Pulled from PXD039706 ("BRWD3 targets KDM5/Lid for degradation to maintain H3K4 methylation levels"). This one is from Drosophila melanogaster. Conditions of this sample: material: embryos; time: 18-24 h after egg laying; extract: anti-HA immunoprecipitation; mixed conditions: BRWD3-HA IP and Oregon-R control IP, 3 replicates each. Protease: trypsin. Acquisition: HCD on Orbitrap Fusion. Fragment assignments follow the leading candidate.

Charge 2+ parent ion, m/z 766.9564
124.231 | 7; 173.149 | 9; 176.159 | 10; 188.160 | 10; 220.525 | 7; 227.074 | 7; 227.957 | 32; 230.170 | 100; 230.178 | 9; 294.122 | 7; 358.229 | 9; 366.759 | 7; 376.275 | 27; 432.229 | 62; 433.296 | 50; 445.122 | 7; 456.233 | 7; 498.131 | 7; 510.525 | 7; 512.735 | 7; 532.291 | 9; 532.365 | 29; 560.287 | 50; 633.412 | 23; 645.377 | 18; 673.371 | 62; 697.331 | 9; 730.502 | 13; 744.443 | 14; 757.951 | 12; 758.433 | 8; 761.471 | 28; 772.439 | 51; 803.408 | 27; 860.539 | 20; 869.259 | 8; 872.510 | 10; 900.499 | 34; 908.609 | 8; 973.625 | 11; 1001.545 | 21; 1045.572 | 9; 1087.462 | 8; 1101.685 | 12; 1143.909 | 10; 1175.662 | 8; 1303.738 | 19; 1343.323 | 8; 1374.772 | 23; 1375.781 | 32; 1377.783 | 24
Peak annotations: 376.28 is y(1) +K[+229.1629] | 433.30 is y(2) +G | 532.37 is y(3) +V | 633.41 is y(4) +T | 761.47 is y(5) +Q | 860.54 is y(6) +V | 973.63 is y(7) +L | 1101.69 is y(8) +Q | 432.23 is b(2) +[+229.1629]-SD | 560.29 is b(3) +Q | 673.37 is b(4) +L | 772.44 is b(5) +V | 900.50 is b(6) +Q | 1001.55 is b(7) +T | 744.44 is y(5)-NH3 | 532.29 is a(3) | 645.38 is a(4) | 757.95 is p-H2O^2 | 230.17 is whole tag
Match: [+229.1629]-SDQLVQTVGK[+229.1629]
Estimated probability: 99%
Theoretical neutral mass: 1531.8976 Da | Mass error: +0.5 ppm | Share of listed intensity explained: 63% | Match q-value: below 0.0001 | Neutral mass: 1531.898 Da | Residues the ladder does not order: S1-D2